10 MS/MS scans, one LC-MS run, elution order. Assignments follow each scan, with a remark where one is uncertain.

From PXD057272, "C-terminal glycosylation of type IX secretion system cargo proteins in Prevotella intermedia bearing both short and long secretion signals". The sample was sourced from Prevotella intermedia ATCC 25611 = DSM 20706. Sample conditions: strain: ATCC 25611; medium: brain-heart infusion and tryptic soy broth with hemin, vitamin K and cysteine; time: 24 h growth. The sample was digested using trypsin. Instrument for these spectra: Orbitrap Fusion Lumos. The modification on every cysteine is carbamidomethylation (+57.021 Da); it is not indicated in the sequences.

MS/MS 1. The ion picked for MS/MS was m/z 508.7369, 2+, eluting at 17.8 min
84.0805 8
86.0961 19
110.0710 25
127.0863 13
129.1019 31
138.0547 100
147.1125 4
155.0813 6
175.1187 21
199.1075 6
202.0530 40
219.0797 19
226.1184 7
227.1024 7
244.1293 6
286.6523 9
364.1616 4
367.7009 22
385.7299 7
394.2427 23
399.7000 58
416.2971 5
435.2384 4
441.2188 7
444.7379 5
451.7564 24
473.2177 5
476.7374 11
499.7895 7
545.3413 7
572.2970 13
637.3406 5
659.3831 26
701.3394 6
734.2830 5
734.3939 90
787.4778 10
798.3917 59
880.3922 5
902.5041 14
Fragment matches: 175.1187 y1 | 435.2384 y3 | 572.2970 y4 | 286.6523 y4²⁺ | 701.3394 y5 | 798.3917 y6 | 399.7000 y6²⁺ | 473.2177 y7²⁺ | 219.0797 b2 | 637.3406 y5-CH4SO | 734.3939 y6-CH4SO | 367.7009 y6-CH4SO²⁺ | 441.2188 y7-CH4SO²⁺ | 155.0813 b2-CH4SO | 476.7374 parent-CH4SO²⁺ | 364.1616 int. PEH | 86.0961 Imm-L/I | 110.0710 Imm-H
Peptide: AM[Oxidation]PEHIM[Oxidation]R
Conf.: 0.99

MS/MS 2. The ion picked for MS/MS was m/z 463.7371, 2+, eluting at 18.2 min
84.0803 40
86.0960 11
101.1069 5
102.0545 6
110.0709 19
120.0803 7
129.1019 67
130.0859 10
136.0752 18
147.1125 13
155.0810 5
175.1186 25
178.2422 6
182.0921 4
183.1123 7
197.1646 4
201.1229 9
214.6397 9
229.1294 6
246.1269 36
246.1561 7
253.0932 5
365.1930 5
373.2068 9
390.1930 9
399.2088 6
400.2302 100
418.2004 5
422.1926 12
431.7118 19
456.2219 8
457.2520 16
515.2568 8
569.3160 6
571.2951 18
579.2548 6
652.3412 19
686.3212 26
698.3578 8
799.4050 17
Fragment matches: 175.1186 y1 | 399.2088 y3 | 569.3160 y5 | 698.3578 y6 | 102.0545 a1 | 201.1229 a2 | 86.0960 Imm-L/I | 110.0709 Imm-H
Peptide: EVEGIHSR
Conf.: 0.90
Likely also present: KLDNPANR (2+, m/z 464.25): 457.2520 y4 | 571.2951 y5 | 686.3212 y6 | 799.4050 y7

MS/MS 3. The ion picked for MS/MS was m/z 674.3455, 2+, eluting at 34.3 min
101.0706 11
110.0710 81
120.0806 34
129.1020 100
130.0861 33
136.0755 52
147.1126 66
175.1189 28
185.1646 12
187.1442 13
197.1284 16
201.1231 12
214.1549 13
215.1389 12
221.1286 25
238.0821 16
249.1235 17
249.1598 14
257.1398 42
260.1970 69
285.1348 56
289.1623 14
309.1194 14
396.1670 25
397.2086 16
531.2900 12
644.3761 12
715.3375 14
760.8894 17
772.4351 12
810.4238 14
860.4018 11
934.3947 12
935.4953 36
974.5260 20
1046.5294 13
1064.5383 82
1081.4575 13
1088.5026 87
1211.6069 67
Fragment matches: 147.1126 y1 | 260.1970 y2 | 974.5260 y8 | 1088.5026 b9 | 129.1020 y1-H2O | 130.0861 y1-NH3 | 101.0706 Imm-Q | 136.0755 Imm-Y
Peptide: [Gln->pyro-Glu]-QYVSENRIDIK
Conf.: 0.90
Likely also present: HFEYQLLEGGR (2+, m/z 674.83): 175.1189 y1 | 285.1348 b2 | 289.1623 y3 | 531.2900 y5 | 644.3761 y6 | 772.4351 y7 | 935.4953 y8 | 1064.5383 y9 | 1211.6069 y10

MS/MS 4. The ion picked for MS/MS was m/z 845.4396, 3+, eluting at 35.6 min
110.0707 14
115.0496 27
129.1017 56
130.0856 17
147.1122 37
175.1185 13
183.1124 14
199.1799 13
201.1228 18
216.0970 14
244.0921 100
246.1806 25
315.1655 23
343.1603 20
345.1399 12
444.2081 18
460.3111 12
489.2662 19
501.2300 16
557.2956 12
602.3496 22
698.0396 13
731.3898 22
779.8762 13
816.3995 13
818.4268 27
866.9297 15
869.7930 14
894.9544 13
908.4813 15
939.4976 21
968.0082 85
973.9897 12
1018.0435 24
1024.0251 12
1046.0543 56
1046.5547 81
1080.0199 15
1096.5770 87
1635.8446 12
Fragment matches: 147.1122 y1 | 246.1806 y2 | 460.3111 y4 | 908.4813 y8 | 1635.8446 y14 | 818.4268 y14²⁺ | 939.4976 y17²⁺ | 968.0082 y18²⁺ | 1046.0543 y20²⁺ | 1096.5770 y21²⁺ | 115.0496 b2 | 244.0921 b3 | 343.1603 b4 | 444.2081 b5 | 501.2300 b6 | 129.1017 y1-H2O | 130.0856 y1-NH3 | 1080.0199 b22-NH3²⁺ | 216.0970 a3 | 315.1655 a4 | 183.1124 int. VT-H2O | 201.1228 int. VT | 1046.5547 y20²⁺ M+1
Peptide: GGEVTGVGGGKPFREPTPYGMTLVK
Conf.: 0.99

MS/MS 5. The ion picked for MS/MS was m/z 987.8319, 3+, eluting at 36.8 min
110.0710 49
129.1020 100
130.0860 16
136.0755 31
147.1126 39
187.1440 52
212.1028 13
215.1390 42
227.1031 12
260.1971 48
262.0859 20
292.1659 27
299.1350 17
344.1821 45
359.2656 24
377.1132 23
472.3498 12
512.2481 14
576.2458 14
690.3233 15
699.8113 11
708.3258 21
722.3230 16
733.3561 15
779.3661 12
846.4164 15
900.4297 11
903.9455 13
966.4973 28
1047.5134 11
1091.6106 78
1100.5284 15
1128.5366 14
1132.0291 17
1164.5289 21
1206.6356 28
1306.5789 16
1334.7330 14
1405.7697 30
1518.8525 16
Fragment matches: 147.1126 y1 | 260.1971 y2 | 359.2656 y3 | 472.3498 y4 | 1091.6106 y10 | 1206.6356 y11 | 1334.7330 y12 | 1405.7697 y13 | 1518.8525 y14 | 262.0859 b2 | 377.1132 b3 | 576.2458 b5 | 1306.5789 b11 | 722.3230 b12²⁺ | 129.1020 y1-H2O | 130.0860 y1-NH3 | 512.2481 b5-CH4SO | 900.4297 b8-CH4SO | 1128.5366 b10-CH4SO | 966.4973 parent-CH4SO³⁺ | 212.1028 int. PN | 299.1350 int. PNS | 110.0710 Imm-H | 136.0755 Imm-Y
Peptide: M[Oxidation]NDKAM[Oxidation]QIIDNHLAKDPNSYSALVLK
Conf.: 0.99

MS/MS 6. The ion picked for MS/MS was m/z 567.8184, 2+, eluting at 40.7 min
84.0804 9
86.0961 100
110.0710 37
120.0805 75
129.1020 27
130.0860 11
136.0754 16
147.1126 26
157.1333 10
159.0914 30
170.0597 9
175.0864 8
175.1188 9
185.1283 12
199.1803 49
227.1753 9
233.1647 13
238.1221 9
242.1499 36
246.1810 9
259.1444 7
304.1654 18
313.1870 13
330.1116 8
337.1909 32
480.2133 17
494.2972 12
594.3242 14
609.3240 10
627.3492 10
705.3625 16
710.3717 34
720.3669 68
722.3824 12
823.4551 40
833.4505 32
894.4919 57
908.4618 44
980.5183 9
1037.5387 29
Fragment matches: 147.1126 y1 | 594.3242 y5 | 722.3824 y6 | 908.4618 y7 | 227.1753 b2 | 129.1020 y1-H2O | 130.0860 y1-NH3 | 705.3625 y6-NH3 | 199.1803 a2 | 84.0804 Imm-K-NH3 | 86.0961 Imm-L/I | 136.0754 Imm-Y | 159.0914 Imm-W
Peptide: LIWQNLGYK
Conf.: 0.99
Likely also present: AGIALTDTFVK (2+, m/z 568.32): 242.1499 b3 | 246.1810 y2 | 313.1870 b4 | 494.2972 y4 | 609.3240 y5 | 710.3717 y6 | 823.4551 y7 | 894.4919 y8

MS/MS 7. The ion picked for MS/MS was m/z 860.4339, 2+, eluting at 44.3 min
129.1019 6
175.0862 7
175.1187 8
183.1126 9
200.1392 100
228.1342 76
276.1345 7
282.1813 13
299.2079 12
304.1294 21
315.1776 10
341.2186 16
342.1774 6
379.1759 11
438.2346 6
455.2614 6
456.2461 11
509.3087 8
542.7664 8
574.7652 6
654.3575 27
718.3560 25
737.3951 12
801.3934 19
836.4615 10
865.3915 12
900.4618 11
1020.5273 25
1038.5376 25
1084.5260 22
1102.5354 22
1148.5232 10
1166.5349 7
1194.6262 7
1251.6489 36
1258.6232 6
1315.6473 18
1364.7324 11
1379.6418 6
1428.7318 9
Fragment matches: 175.1187 y1 | 1379.6418 y12 | 228.1342 b2 | 341.2186 b3 | 200.1392 a2
Peptide: NIIGEMELDQTLTSR
Conf.: 0.90

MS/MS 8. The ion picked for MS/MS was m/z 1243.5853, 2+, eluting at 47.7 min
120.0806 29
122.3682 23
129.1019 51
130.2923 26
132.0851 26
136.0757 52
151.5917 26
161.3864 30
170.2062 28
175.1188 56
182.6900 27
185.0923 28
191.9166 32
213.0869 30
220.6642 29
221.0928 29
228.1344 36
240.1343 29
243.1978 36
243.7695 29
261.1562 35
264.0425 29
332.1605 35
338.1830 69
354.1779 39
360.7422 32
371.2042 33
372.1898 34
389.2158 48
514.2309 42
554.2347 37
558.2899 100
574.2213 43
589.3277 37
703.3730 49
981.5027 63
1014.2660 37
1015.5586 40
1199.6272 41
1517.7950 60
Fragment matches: 261.1562 y2 | 389.2158 y3 | 589.3277 y5 | 703.3730 y6 | 1015.5586 y9 | 1517.7950 y13 | 332.1605 b3 | 129.1019 y1-H2O | 371.2042 y3-H2O | 372.1898 y3-NH3 | 574.2213 int. PSMEE | 120.0806 Imm-F | 136.0757 Imm-Y
Peptide: FPSMEETM[Oxidation]PEIYAQLNSIQNK
Conf.: 0.75
Other possibilities: FPSM[Oxidation]EETMPEIYAQLNSIQNK (prob. 0.15)

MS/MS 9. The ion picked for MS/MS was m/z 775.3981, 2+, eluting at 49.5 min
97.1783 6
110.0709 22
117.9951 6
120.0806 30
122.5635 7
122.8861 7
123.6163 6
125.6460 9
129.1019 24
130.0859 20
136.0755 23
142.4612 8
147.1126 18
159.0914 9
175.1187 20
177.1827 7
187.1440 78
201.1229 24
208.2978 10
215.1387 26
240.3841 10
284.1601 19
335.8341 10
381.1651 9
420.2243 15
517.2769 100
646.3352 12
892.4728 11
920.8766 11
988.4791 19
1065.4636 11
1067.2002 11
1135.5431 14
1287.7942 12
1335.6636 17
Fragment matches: 147.1126 y1 | 420.2243 y3 | 517.2769 y4 | 988.4791 y8 | 1135.5431 y9 | 1335.6636 y11 | 215.1387 b2 | 129.1019 y1-H2O | 130.0859 y1-NH3 | 284.1601 b3-H2O | 187.1440 a2 | 201.1229 int. LS | 120.0806 Imm-F | 159.0914 Imm-W
Peptide: TLSLFNEDIPSWK
Conf.: 0.99

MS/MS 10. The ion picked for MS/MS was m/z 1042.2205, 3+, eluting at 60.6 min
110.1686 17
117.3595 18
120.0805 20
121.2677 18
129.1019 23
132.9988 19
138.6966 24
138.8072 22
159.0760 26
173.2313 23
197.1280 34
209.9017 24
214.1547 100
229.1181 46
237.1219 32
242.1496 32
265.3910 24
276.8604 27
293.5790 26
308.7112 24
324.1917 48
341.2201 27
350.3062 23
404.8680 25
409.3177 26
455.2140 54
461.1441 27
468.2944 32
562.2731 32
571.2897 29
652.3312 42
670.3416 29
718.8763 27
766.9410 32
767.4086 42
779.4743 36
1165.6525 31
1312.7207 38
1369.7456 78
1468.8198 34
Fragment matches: 468.2944 y4 | 779.4743 y7 | 1165.6525 y11 | 1312.7207 y12 | 1369.7456 y13 | 1468.8198 y14 | 242.1496 b2 | 341.2201 b3 | 670.3416 b6 | 767.4086 b7 | 129.1019 y1-H2O | 324.1917 b3-NH3 | 652.3312 b6-H2O | 214.1547 a2 | 229.1181 int. VE | 571.2897 int. PINM[Oxidation]V | 120.0805 Imm-F
Peptide: QIVEAEPINM[Oxidation]VLTAMVGFSGLEPTIHAIK
Conf.: 0.65
Other possibilities: QIVEAEPINMVLTAM[Oxidation]VGFSGLEPTIHAIK (prob. 0.25)